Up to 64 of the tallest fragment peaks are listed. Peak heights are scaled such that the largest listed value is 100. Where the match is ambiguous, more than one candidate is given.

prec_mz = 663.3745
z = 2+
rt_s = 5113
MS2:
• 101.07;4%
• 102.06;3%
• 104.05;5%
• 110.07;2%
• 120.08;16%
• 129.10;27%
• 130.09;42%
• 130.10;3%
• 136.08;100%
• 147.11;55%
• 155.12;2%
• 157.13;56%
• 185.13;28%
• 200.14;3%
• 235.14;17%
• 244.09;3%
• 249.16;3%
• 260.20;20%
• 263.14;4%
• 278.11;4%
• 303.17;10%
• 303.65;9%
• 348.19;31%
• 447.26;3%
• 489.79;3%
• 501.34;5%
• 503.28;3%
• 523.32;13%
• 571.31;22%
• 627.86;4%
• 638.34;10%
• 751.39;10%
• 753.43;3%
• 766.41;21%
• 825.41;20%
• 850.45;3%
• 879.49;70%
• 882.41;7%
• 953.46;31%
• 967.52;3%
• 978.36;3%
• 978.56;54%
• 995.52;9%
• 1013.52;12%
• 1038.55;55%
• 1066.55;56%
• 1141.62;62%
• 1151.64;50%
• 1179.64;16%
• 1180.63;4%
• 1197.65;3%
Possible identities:
#1 ALYVLQDAGLIK with a sodium ion in place of a proton (+21.982 Da) (unlocalised) 90%
Neutral mass: 1324.734 Da
Peak labels: Q immonium at 101.07; y1-H2O at 129.10; y1-NH3 at 130.09; Y immonium at 136.08; y1 at 147.11; a2 at 157.13; b2 at 185.13; internal-YV-CO at 235.14; y2 at 260.20; internal-YV at 263.14; b3 at 348.19; b4 at 447.26; y9 2+ at 489.79; y5 at 501.34; y10 2+ at 571.31; y11 2+ at 627.86; y7 at 766.41; b7 at 825.41; y8 at 879.49; b9 at 953.46; y9 at 978.56; a10 at 1038.55; b10 at 1066.55; y10 at 1141.62; a11 at 1151.64; b11 at 1179.64

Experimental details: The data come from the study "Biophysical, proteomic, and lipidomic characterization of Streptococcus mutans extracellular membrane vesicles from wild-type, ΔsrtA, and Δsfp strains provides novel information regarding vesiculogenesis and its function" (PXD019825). Sampled organism(s): Streptococcus mutans serotype C. Sample details: material: cytoplasmic membrane; medium: Terleckyj defined medium; genotype: srtA deletion. The protein sample was treated with trypsin for digestion. The instrument used was Q Exactive HF.